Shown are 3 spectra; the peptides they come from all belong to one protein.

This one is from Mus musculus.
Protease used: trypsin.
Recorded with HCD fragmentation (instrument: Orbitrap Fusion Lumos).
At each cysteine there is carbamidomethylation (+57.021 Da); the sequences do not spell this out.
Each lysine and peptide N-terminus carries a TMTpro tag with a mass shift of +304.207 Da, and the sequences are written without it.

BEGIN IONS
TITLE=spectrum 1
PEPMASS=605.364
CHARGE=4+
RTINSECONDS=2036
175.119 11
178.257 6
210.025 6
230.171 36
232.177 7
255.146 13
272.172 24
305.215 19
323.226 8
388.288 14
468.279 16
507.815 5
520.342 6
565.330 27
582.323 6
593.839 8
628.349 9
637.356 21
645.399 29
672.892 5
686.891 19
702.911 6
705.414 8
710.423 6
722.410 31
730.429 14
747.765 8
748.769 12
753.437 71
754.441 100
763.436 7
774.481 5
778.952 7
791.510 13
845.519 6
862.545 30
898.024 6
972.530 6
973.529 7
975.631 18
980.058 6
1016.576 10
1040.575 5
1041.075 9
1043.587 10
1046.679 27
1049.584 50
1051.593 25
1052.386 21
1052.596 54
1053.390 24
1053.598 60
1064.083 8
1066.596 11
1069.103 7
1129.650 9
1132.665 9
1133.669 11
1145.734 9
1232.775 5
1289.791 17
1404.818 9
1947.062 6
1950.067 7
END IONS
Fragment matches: 175.119 y1 | 255.146 y2-NH3 | 272.172 y2 | 305.215 tag ion | 468.279 b1 | 507.815 b3++ | 565.330 b4++ | 582.323 b2 | 593.839 b5++ | 628.349 b6-H2O++ | 637.356 b6++ | 645.399 y10++ | 686.891 b7++ | 702.911 y11++ | 722.410 b8++ | 774.481 y4-NH3 | 778.952 b9++ | 791.510 y4 | 845.519 y5-NH3 | 862.545 y5 | 975.631 y6 | 1129.650 b4 | 1145.734 y8 | 1232.775 y9 | 1289.791 y10 | 1404.818 y11
Peptide call: YNKDGSVAIASKPR
Probability correct: 99%
Other contenders: none close

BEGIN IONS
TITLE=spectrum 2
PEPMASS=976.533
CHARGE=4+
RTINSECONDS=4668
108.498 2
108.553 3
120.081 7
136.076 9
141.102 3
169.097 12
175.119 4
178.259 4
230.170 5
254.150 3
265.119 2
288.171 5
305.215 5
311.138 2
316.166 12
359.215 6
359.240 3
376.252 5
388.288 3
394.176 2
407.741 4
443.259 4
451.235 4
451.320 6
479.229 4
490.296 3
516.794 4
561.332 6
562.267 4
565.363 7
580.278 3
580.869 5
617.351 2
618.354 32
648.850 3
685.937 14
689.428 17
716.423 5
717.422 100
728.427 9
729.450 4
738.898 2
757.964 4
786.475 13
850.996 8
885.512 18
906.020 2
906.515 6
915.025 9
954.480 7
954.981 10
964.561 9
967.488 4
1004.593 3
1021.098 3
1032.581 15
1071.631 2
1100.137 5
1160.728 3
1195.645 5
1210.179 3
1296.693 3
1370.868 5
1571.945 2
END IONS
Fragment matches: 120.081 imm F | 136.076 imm Y | 141.102 int(PA-CO) | 169.097 int(PA) | 254.150 int(GVP) | 265.119 int(YT) | 305.215 tag ion | 311.138 int(FY) | 316.166 int(PAF) | 376.252 b1 | 451.320 y1 | 479.229 int(PAFY) | 490.296 b3 | 561.332 b4 | 565.363 y2 | 580.278 int(PAFYT) | 580.869 y4++ | 618.354 b5 | 685.937 y6++ | 689.428 a6 | 717.422 b6 | 728.427 y3 | 729.450 y7++ | 757.964 y8++ | 786.475 y9++ | 850.996 y10++ | 885.512 b8 | 906.020 y11-H2O++ | 906.515 y11-NH3++ | 915.025 y11++ | 964.561 y12++ | 1004.593 a9 | 1021.098 y13++ | 1032.581 b9 | 1071.631 y14++ | 1100.137 y15++ | 1160.728 y4 | 1195.645 b10 | 1210.179 y17++ | 1296.693 b11 | 1370.868 y6 | 1571.945 y9
Peptide call: AGGAGVPAFYTSTGYGTLVQEGGSPIKYNK
Probability correct: 99%
Other contenders: none close

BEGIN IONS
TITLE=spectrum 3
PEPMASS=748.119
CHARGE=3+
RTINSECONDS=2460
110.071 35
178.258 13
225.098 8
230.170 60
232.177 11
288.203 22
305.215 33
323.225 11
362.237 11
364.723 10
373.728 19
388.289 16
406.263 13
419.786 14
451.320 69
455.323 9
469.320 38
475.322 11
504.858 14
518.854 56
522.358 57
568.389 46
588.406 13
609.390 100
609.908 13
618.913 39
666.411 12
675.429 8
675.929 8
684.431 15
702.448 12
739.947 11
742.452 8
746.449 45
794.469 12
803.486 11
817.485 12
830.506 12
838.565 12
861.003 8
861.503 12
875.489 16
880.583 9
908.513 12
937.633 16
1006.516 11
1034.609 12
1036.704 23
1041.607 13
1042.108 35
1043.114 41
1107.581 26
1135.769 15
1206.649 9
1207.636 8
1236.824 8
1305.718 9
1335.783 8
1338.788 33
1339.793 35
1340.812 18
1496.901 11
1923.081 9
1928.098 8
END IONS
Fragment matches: 110.071 imm H | 225.098 int(HS) | 305.215 tag ion | 364.723 y4-H2O++ | 373.728 y4++ | 406.263 b1 | 419.786 b2++ | 451.320 y1 | 469.320 b3++ | 518.854 b4++ | 522.358 y2 | 568.389 b5++ | 609.390 y3 | 609.908 b6-H2O++ | 618.913 b6++ | 675.429 b7-H2O++ | 675.929 b7-H2O++ 13C | 684.431 b7++ | 739.947 b8-H2O++ | 746.449 y4 | 817.485 b9++ | 838.565 b2 | 861.003 b10++ | 861.503 b10++ 13C | 875.489 y5 | 937.633 b3 | 1036.704 b4 | 1107.581 y7 | 1135.769 b5 | 1206.649 y8 | 1236.824 b6 | 1305.718 y9 | 1496.901 b8
Peptide call: TKVVVTMEHSAK
Probability correct: 99%
Other contenders: none close
Looks chimeric with: GLLNGASQK [z=2] - 475.322 b2 | 588.406 b3 | 666.411 y3 | 702.448 b4 | 794.469 y5 | 830.506 b6 | 908.513 y6

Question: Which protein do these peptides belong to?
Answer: Succinyl-CoA:3-ketoacid coenzyme A transferase 1, mitochondrial (Oxct1, Q9D0K2).

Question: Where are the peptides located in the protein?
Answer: AGGAGVPAFYTSTGYGTLVQEGGSPIKYNK (147-176), YNKDGSVAIASKPR (174-187), TKVVVTMEHSAK (435-446).

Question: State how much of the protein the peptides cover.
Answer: That is 53 of 520 residues, so 10%.